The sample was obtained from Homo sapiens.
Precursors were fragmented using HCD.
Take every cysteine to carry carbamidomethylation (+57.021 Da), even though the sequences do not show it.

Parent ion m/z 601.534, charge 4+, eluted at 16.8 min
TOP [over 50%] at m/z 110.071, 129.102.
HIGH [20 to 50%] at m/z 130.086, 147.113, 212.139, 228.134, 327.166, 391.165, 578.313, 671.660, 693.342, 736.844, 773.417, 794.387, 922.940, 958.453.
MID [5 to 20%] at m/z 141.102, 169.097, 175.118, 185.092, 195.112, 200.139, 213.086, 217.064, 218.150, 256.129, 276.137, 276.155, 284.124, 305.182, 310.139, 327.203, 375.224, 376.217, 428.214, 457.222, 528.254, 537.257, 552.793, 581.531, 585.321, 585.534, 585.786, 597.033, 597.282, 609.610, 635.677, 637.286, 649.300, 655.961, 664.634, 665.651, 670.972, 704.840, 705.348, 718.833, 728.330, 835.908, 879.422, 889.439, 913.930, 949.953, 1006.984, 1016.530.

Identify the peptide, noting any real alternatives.
KM(ox)DPASSGEGRPVSGHTDTTASAK
Confidence in the match: 99%

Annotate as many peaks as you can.
y1-18 = 129.10 | H immonium = 110.07 | y19(2+) = 922.94 | y1 = 147.11 | y7 = 693.34 | y8 = 794.39 | b3-64 = 327.17 | y1-17 = 130.09 | b15(2+) = 736.84 | y21(3+) = 671.66 | y6 = 578.31 | y20(2+) = 958.45 | b3 = 391.17 | b2-64 = 212.14 | y3 = 305.18 | precursor-17(4+) = 597.28 | int PA = 169.10 | int DP-28 = 185.09 | y19-18(2+) = 913.93 | y17(2+) = 835.91 | y2 = 218.15 | y21(2+) = 1006.98 | int DP = 213.09 | int DPA = 284.12 | y2-18 = 200.14 | y18(2+) = 879.42 | y4 = 376.22 | b15-17(2+) = 728.33 | y20-17(2+) = 949.95 | b2 = 276.14 | precursor-64(4+) = 585.53 | int PAS = 256.13 | int PA-28 = 141.10 | y9-18(2+) = 457.22 | precursor-18(4+) = 597.03 | precursor-64(4+) 13C = 585.79